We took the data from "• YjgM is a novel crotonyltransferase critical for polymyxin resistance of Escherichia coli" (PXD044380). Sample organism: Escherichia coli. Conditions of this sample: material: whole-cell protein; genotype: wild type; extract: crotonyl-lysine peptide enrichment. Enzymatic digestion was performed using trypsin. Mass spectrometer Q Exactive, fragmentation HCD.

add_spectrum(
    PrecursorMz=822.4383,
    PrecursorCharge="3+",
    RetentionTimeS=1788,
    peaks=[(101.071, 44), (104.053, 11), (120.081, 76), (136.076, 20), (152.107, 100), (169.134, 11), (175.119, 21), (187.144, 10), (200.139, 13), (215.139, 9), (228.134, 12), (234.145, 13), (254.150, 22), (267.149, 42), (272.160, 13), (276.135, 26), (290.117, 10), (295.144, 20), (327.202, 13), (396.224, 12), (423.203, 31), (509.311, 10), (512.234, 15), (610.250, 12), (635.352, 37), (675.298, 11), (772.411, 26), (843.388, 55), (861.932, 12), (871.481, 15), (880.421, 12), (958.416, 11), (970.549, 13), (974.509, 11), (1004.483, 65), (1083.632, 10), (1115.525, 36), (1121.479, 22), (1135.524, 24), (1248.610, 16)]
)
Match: LTGMVQDAQQNK[+68.0262]LVVHPYTVR
Conf.: 0.90
Alternative assignments: n/a
Calculated mass: 2464.2897 Da; Mass error: +1.4 ppm; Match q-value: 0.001; Observed mass: 2464.293 Da; Order taken from the database: L1-T2, M4-K12, P17-V20
Identified fragments: 101.071: imm Q | 104.053: imm M | 136.076: imm Y | 175.119: y1 | 187.144: a2 | 215.139: b2 | 254.150: b3-H2O | 272.160: b3 | 290.117: internal-TGM | 635.352: y5 | 772.411: y6 | 871.481: y7 | 970.549: y8 | 1083.632: y9